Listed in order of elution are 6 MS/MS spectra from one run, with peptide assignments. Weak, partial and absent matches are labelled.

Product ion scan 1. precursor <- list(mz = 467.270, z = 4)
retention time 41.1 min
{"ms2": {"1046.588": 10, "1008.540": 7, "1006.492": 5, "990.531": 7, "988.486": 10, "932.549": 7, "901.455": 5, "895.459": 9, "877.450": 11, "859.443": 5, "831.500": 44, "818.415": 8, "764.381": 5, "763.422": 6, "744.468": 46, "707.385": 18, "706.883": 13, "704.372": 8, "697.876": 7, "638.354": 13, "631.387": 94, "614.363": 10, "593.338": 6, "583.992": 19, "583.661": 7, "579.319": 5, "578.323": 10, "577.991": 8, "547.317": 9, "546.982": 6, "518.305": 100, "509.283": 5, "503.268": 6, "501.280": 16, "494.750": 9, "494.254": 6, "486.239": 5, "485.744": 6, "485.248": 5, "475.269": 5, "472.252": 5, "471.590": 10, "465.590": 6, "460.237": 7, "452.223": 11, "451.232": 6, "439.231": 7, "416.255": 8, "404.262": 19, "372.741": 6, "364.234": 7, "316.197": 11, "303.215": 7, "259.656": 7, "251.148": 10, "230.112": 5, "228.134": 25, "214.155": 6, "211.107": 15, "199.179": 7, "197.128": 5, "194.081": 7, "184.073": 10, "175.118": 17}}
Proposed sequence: VQLLHTQNTSLINT(fo)KK
Estimated confidence: moderate, 80%
Not ruled out: VQLLHTQNTSLINTK(fo)K (very low, 10%)
Matched peaks (best match): 518.305 [y4], 259.656 [y4^2], 631.387 [y5], 316.197 [y5^2], 744.468 [y6], 372.741 [y6^2], 831.500 [y7], 416.255 [y7^2], 932.549 [y8], 1046.588 [y9], 638.354 [y11^2], 706.883 [y12^2], 471.590 [y12^3], 763.422 [y13^2], 509.283 [y13^3], 546.982 [y14^3], 228.134 [b2], 501.280 [y4-NH3], 614.363 [y5-NH3], 579.319 [y10-NH3^2], 697.876 [y12-H2O^2], 211.107 [b2-NH3], 547.317 [y14^3+i], 707.385 [y12^2+i]

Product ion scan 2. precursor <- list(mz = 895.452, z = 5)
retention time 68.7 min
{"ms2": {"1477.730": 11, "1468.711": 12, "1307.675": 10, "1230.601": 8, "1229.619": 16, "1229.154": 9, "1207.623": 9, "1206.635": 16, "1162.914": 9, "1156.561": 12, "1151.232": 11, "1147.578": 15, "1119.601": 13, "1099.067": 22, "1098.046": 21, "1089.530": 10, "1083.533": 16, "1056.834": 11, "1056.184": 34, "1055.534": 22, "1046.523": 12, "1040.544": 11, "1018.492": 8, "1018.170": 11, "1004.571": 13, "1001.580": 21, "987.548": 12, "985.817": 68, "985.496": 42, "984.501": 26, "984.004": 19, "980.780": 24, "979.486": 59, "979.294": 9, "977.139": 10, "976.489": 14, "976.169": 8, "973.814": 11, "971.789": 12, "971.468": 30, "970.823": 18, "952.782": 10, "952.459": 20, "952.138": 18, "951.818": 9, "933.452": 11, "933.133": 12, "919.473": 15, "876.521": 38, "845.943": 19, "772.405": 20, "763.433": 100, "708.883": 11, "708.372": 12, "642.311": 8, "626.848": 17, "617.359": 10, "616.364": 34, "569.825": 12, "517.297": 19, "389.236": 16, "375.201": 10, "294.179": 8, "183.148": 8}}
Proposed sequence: RPPTHITVVHNYQFFELDVYHSDGTPLTSDQIFVQLEK with an M+2 precursor
Estimated confidence: very high, 99%
Modifications: none
Intensity explained: 52%
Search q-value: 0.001
Matched peaks: 389.236 [y3], 517.297 [y4], 616.364 [y5], 763.433 [y6], 876.521 [y7], 1004.571 [y8], 1119.601 [y9], 1206.635 [y10], 1307.675 [y11], 1089.530 [y19^2], 1001.580 [b9], 569.825 [b10^2], 626.848 [b11^2], 708.372 [b12^2], 772.405 [b13^2], 845.943 [b14^2], 919.473 [b15^2], 984.004 [b16^2], 1040.544 [b17^2], 1098.046 [b18^2], 1147.578 [b19^2], 1477.730 [b25^2], 985.496 [b25^3], 1055.534 [b27^3], 1156.561 [b30^3], 987.548 [y8-NH3], 1468.711 [b25-H2O^2], 375.201 [FVQ internal], 642.311 [PLTSDQ internal], 984.501 [b16^2+i]

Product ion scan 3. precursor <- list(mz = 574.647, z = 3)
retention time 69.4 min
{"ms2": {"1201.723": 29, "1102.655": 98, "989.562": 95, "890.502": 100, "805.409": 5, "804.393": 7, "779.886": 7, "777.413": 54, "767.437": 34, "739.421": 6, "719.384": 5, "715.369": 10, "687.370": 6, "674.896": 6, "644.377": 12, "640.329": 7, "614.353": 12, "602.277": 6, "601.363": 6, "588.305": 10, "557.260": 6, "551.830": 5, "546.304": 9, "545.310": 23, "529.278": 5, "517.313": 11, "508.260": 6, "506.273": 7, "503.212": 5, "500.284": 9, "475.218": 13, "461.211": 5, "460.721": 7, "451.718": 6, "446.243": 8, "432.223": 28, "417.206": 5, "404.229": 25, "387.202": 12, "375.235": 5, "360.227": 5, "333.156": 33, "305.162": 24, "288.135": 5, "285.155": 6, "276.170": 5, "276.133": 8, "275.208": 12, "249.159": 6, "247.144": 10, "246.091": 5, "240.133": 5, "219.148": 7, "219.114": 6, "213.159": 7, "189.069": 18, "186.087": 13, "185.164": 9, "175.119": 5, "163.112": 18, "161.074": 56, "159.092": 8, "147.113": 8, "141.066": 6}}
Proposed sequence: GMGGAFVLVLYD(-h2o)EIKK
Estimated confidence: moderate, 65%
Not ruled out: GMGGAFVLVLYDE(-h2o)IKK (very low, 20%)
Matched peaks (best match): 147.113 [y1], 275.208 [y2], 614.353 [y5], 777.413 [y6], 890.502 [y7], 989.562 [y8], 1102.655 [y9], 551.830 [y9^2], 1201.723 [y10], 601.363 [y10^2], 674.896 [y11^2], 767.437 [y14^2], 189.069 [b2], 246.091 [b3], 503.212 [b6-H2O], 602.277 [b7-H2O], 161.074 [a2], 185.164 [VL-CO internal], 186.087 [GGA internal], 213.159 [VL internal], 219.114 [AF internal], 219.148 [FV-CO internal], 247.144 [FV internal], 276.133 [GAF internal], 333.156 [GGAF internal], 360.227 [FVL internal]

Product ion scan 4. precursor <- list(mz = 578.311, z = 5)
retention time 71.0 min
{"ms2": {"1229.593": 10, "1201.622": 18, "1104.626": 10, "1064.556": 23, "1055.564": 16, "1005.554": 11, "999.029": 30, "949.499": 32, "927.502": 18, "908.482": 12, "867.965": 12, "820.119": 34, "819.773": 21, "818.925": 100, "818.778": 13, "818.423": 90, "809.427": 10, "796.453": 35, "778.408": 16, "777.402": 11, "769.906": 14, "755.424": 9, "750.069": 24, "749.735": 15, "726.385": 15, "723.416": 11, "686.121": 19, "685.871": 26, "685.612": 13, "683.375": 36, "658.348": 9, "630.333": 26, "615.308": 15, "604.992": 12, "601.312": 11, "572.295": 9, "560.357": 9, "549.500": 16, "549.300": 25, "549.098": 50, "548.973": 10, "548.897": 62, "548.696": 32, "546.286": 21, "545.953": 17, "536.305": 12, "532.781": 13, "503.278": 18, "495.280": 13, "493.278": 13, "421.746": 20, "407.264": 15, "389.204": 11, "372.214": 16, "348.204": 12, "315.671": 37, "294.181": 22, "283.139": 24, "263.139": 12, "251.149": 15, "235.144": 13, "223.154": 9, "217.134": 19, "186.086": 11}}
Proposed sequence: FPGQPIHIVYVPSHLHHMLFELFK with an M+1 precursor
Estimated confidence: very high, 99%
Modifications: none
Intensity explained: 77%
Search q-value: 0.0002
Matched peaks: 294.181 [y2], 407.264 [y3], 536.305 [y4], 683.375 [y5], 796.453 [y6], 927.502 [y7], 1064.556 [y8], 532.781 [y8^2], 1201.622 [y9], 601.312 [y9^2], 726.385 [y11^2], 769.906 [y12^2], 818.423 [y13^2], 545.953 [y13^3], 867.965 [y14^2], 949.499 [y15^2], 999.029 [y16^2], 1055.564 [y17^2], 749.735 [y18^3], 819.773 [y20^3], 548.696 [y23^5], 777.402 [b7], 389.204 [b7^2], 495.280 [b9^2], 809.427 [y13-H2O^2], 778.408 [b14-NH3^2], 217.134 [a2], 186.086 [GQ internal], 223.154 [IH-CO internal], 235.144 [VY-CO internal], 251.149 [IH internal], 263.139 [VY internal], 283.139 [PGQ internal], 348.204 [PIH internal], 493.278 [PGQPI internal], 560.357 [PIHIV internal], 572.295 [PSHLH internal], 630.333 [PGQPIH internal], 723.416 [PIHIVY internal], 546.286 [y13^3+i], 548.897 [y23^5+i], 549.098 [y23^5+2i], 549.300 [y23^5+3i], 750.069 [y18^3+i], 818.925 [y13^2+i]

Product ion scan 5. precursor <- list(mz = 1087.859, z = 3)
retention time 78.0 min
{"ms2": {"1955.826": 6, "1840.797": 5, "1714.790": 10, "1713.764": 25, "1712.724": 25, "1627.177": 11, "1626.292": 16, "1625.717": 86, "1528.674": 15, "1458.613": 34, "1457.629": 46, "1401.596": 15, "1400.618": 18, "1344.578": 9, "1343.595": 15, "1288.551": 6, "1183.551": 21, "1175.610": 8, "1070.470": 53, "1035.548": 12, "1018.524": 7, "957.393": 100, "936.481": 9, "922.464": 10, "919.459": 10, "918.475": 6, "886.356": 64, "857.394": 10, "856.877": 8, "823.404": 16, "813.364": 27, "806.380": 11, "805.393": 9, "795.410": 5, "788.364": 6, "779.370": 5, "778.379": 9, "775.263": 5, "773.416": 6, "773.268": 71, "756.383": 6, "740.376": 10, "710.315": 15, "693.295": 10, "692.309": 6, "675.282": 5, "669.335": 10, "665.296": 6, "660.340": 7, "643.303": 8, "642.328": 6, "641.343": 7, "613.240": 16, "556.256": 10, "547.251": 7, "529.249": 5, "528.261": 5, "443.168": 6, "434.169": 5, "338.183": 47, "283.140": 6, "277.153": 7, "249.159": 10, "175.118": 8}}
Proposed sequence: LYTSNMILVSAINGASPAGGC(cam)LLALC(cam)C(cam)DYR with an M+1 precursor
Estimated confidence: high, 85%
Not ruled out: LYTSNMILVSAIN(deam)GASPAGGC(cam)LLALC(cam)C(cam)DYR (very low, 15%)
Modifications: carbamidomethylation on C21, carbamidomethylation on C26 and carbamidomethylation on C27
Intensity explained: 75%
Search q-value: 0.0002
Matched peaks (best match): 175.118 [y1], 338.183 [y2], 613.240 [y4], 773.268 [y5], 886.356 [y6], 957.393 [y7], 1070.470 [y8], 1183.551 [y9], 1343.595 [y10], 1400.618 [y11], 1457.629 [y12], 1528.674 [y13], 1625.717 [y14], 813.364 [y14^2], 1712.724 [y15], 856.877 [y15^2], 1840.797 [y17], 277.153 [b2], 710.315 [b6], 823.404 [b7], 936.481 [b8], 1035.548 [b9], 692.309 [b6-H2O], 693.295 [b6-NH3], 805.393 [b7-H2O], 806.380 [b7-NH3], 918.475 [b8-H2O], 919.459 [b8-NH3], 1018.524 [b9-NH3], 1175.610 [b11-H2O], 249.159 [a2], 283.140 [PAGG internal], 434.169 [TSNM internal], 443.168 [PAGGC(cam) internal], 556.256 [PAGGC(cam)L internal]

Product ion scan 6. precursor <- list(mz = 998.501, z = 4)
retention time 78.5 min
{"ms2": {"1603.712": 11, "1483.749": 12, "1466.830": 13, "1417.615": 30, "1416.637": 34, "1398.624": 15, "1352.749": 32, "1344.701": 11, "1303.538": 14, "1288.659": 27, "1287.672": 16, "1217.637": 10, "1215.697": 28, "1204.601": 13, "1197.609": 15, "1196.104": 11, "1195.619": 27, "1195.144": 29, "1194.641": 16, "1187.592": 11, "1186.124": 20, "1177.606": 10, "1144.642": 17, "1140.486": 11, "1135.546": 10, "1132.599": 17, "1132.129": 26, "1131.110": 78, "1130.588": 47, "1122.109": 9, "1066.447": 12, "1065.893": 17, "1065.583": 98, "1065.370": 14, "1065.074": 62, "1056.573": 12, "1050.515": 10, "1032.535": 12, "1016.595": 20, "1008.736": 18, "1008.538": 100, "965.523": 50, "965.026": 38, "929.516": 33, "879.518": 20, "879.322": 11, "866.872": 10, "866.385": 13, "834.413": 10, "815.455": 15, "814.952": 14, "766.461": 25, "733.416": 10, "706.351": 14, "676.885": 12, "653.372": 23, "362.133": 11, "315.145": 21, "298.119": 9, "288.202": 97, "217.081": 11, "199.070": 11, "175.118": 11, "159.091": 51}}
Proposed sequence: ESYSESDVKDYLWQMLSATQYLHAQHILHLDLR with an M+1 precursor
Estimated confidence: high, 85%
Modifications: none
Intensity explained: 68%
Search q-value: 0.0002
Matched peaks: 175.118 [y1], 288.202 [y2], 653.372 [y5], 766.461 [y6], 1016.595 [y8], 1144.642 [y9], 1215.697 [y10], 1352.749 [y11], 676.885 [y11^2], 733.416 [y12^2], 814.952 [y13^2], 929.516 [y15^2], 965.026 [y16^2], 1008.538 [y17^2], 1065.074 [y18^2], 1130.588 [y19^2], 1194.641 [y20^2], 1287.672 [y21^2], 217.081 [b2], 1140.486 [b10], 1303.538 [b11], 1416.637 [b12], 1056.573 [y18-NH3^2], 1122.109 [y19-NH3^2], 1186.124 [y20-NH3^2], 199.070 [b2-H2O], 362.133 [b3-H2O], 879.322 [b8-H2O], 1398.624 [b12-H2O], 315.145 [WQ internal], 159.091 [immonium W], 815.455 [y13^2+i], 965.523 [y16^2+i], 1065.583 [y18^2+i], 1195.144 [y20^2+i]

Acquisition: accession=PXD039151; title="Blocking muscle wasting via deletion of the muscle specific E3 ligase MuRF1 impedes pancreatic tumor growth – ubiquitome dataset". The sample originates from Mus musculus. The study asks whether the muscle-specific E3 ubiquitin ligase MuRF1 is required for muscle wasting caused by pancreatic cancer. Wild-type and MuRF1 knockout mice received orthotopic KPC pancreatic tumor cells or saline (sham), and tibialis anterior muscles were collected over tumor progression. This dataset covers the ubiquitinome, measured on pooled muscle samples per group. Experimental condition: material: tibialis anterior muscle (pooled); extract: diGly (K-ε-GG) ubiquitin remnant peptide enrichment. Cleaved with trypsin. Instrument: Orbitrap Fusion Lumos (fragmentation by HCD).